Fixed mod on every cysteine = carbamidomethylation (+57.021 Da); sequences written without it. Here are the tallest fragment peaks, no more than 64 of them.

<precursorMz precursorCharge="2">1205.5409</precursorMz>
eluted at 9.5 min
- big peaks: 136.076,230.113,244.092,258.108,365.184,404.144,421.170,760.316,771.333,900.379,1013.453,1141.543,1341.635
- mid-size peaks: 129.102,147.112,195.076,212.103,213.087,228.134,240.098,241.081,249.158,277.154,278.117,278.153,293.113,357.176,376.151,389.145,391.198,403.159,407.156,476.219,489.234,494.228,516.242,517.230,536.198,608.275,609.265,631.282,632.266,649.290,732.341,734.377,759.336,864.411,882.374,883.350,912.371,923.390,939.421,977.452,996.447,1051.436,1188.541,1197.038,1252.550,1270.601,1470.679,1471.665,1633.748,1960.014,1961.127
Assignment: QEYLNEYEAEKIEYNESMK
Reliability: near certain, 99%
Modifications: none | Calculated monoisotopic mass: 2409.0682 Da | Intensity explained: 86% | Backbone bonds with an ion: 15 of 18 | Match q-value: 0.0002
Peak identities:
ion	m/z
y1-H2O	129.10
imm(Y)	136.08
y1	147.11
internal-LN	228.13
a2	230.11
b2-H2O	240.10
b2-NH3	241.08
internal-NE	244.09
internal-YL-CO	249.16
b2	258.11
internal-YL	277.15
y2	278.15
internal-EY	293.11
internal-LNE	357.18
y3	365.18
internal-NEY-H2O	389.15
internal-YLN	391.20
b3-H2O	403.16
b3-NH3	404.14
internal-NEY	407.16
b3	421.17
y4-H2O	476.22
y4	494.23
b4-H2O	516.24
b4-NH3	517.23
internal-NEYE	536.20
y5	608.28
b5-NH3	631.28
b6-H2O	759.34
b6-NH3	760.32
y6	771.33
y7-H2O	882.37
y7-NH3	883.35
y7	900.38
b7-NH3	923.39
y8-NH3	996.45
y8	1013.45
b8-H2O	1051.44
y9	1141.54
precursor-NH3^2	1197.04
y10	1270.60
y11	1341.64
y12	1470.68
y13	1633.75

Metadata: The sample: material: cells. Peptides were generated by digestion with trypsin. For these measurements the instrument was Orbitrap Fusion Lumos.